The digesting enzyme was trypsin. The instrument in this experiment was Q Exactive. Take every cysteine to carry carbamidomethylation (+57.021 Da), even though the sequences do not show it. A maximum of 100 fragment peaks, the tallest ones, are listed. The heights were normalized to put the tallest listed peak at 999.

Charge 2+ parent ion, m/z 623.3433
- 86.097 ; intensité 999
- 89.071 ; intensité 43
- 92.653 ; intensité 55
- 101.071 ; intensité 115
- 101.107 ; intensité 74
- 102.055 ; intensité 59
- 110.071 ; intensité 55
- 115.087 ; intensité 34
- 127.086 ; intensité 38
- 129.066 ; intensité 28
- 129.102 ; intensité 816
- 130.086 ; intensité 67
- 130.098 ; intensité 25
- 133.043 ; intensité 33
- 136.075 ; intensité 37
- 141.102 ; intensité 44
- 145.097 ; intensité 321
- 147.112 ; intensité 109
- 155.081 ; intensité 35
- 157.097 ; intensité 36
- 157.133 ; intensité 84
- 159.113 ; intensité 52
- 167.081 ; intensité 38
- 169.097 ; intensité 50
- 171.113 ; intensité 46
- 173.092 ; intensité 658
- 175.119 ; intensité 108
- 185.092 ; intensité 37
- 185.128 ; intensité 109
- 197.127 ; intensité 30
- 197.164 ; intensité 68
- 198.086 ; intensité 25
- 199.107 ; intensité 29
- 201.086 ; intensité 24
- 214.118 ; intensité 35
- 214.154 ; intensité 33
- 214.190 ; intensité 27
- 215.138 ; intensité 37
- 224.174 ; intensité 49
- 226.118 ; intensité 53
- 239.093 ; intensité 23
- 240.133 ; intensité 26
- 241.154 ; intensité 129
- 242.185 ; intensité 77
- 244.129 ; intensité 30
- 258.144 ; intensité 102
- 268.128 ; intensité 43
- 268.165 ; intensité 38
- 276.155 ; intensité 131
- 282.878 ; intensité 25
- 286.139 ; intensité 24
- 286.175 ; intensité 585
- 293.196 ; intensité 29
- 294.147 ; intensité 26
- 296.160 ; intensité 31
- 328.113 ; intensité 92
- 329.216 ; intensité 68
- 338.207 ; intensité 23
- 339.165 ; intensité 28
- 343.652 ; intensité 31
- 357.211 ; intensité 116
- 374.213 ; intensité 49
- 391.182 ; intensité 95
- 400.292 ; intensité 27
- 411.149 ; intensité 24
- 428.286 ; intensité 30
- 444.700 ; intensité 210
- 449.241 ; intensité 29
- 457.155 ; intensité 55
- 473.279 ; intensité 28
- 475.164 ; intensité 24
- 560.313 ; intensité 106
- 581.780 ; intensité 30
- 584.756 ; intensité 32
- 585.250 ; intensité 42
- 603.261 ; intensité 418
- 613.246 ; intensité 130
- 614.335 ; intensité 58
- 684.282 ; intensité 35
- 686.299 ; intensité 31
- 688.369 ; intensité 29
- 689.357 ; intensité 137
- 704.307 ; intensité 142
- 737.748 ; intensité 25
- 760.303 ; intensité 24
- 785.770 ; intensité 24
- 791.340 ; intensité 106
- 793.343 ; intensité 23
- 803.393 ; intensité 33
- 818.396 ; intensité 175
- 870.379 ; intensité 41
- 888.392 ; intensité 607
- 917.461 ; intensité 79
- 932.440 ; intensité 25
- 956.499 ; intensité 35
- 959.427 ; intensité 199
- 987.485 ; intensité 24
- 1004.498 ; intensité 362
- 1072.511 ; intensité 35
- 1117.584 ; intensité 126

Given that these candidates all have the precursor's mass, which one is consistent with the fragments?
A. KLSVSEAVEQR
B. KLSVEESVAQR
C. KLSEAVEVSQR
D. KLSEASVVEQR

B
b and y ions matched to peaks: 8 for A, 12 for B, 6 for C and 6 for D.

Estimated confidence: 99%
Peak assignments: 86.097 Imm-L/I | 101.071 Imm-Q | 101.107 a1 | 102.055 Imm-E | 175.119 y1 | 214.190 a2 | 224.174 b2-H2O | 240.133 int SVA-H2O | 242.185 b2 | 258.144 int SVA | 329.216 b3 | 374.213 y3 | 400.292 a4 | 428.286 b4 | 473.279 y4 | 560.313 y5 | 614.335 parent-H2O++ | 689.357 y6 | 818.396 y7 | 917.461 y8 | 1004.498 y9 | 1117.584 y10
Apparently also in the isolation window: TAIAPSTPDDEK [z=2] - 147.112 y1 | 173.092 b2 | 276.155 y2 | 286.175 b3 | 357.211 b4 | 391.182 y3 | 603.261 y5 | 704.307 y6 | 791.340 y7 | 888.392 y8 | 959.427 y9 | 1072.511 y10